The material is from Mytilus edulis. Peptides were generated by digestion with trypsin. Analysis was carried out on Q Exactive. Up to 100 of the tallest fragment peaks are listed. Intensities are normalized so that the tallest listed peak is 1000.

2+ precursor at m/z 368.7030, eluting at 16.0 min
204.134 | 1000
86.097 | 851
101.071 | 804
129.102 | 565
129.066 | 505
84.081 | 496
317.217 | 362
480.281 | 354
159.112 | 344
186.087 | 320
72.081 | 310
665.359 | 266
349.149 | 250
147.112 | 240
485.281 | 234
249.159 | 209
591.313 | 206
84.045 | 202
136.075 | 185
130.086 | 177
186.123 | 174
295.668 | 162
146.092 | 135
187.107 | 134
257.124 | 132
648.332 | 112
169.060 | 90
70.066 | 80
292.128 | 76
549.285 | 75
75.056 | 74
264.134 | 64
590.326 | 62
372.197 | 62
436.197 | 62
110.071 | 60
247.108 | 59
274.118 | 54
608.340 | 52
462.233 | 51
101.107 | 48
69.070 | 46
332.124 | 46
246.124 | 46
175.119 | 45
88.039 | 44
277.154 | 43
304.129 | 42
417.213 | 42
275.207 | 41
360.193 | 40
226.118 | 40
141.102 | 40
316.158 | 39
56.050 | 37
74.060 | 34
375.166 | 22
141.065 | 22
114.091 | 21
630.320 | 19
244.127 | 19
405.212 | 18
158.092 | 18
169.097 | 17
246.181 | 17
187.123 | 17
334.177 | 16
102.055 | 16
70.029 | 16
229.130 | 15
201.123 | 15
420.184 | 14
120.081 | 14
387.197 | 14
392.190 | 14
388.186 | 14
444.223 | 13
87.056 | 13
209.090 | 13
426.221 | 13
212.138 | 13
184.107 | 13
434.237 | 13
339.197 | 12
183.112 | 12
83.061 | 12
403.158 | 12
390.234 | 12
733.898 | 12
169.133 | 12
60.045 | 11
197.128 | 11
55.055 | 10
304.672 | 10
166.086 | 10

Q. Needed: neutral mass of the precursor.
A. 735.391 Da, the result of (m/z minus 1.00728) times 2.

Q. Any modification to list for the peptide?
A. Negative.

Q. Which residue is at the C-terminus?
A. Lysine, written K.

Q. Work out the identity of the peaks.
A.
- imm(Q-NH3), 84.045
- imm(K-NH3), 84.081
- imm(L/I), 86.097
- a(2), 101.071
- imm(K), 101.107
- b(2), 129.066
- y(1)-H2O, 129.102
- y(1)-NH3, 130.086
- imm(Y), 136.075
- y(1), 147.112
- GQ-CO internal, 158.092
- GQ internal, 186.087
- y(2)-H2O, 186.123
- y(2)-NH3, 187.107
- y(2), 204.134
- a(3), 229.130
- YI-CO internal, 249.159
- b(3), 257.124
- QY-CO internal, 264.134
- YI internal, 277.154
- QY internal, 292.128
- y(5)^2, 304.672
- y(3), 317.217
- YIG internal, 334.177
- GQY internal, 349.149
- prec-NH3^2, 360.193
- a(4), 392.190
- b(4)-NH3, 403.158
- QYI internal, 405.212
- b(4), 420.184
- GQYI internal, 462.233
- y(4), 480.281
- y(5)-NH3, 591.313
- y(5), 608.340
- y(6)-NH3, 648.332
- y(6), 665.359

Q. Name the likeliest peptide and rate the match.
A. AGQYIGK
ID confidence: 99%

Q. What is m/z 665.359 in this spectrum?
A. m/z 665.359 represents y(6), namely the last 6 residues (GQYIGK), charge 1+.

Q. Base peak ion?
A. At m/z 204.134 the ion is y(2), which denotes the last 2 residues (GK), charge 1+.

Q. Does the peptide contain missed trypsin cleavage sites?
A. Zero missed sites.

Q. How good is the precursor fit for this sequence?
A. We calculate m/z 368.7030, so the error is -0.1 ppm.